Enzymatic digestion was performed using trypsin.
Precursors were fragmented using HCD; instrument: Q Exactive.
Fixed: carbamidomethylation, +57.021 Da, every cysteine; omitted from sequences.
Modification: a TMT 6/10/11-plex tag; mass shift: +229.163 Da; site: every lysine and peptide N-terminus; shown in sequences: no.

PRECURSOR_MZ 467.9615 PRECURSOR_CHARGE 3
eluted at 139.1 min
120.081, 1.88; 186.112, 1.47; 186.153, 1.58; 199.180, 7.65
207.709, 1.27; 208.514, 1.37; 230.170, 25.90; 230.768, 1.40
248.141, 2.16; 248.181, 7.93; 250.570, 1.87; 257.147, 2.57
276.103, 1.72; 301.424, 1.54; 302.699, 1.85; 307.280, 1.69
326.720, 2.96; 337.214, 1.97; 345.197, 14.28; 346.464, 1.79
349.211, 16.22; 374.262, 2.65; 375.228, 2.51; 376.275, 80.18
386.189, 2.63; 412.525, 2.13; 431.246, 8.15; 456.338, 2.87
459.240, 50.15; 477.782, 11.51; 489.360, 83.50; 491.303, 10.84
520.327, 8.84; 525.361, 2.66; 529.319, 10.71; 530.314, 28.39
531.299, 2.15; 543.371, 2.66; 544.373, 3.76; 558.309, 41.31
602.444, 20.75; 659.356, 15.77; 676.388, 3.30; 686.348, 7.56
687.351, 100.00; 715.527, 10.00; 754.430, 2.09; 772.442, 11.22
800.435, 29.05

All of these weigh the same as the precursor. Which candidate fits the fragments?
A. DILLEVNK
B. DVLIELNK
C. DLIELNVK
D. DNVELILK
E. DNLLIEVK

D = DNVELILK. Per candidate, the matched b and y ions number 2 for A, 2 for B, 2 for C, 9 for D and 4 for E.

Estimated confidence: high, 99%
Marked peaks: whole tag 230.170, b(1) 345.197, y(1) 376.275, a(2) 431.246, b(2) 459.240, y(2) 489.360, a(3) 530.314, b(3) 558.309, y(3) 602.444, a(4) 659.356, b(4) 687.351, y(4) 715.527, a(5) 772.442, b(5) 800.435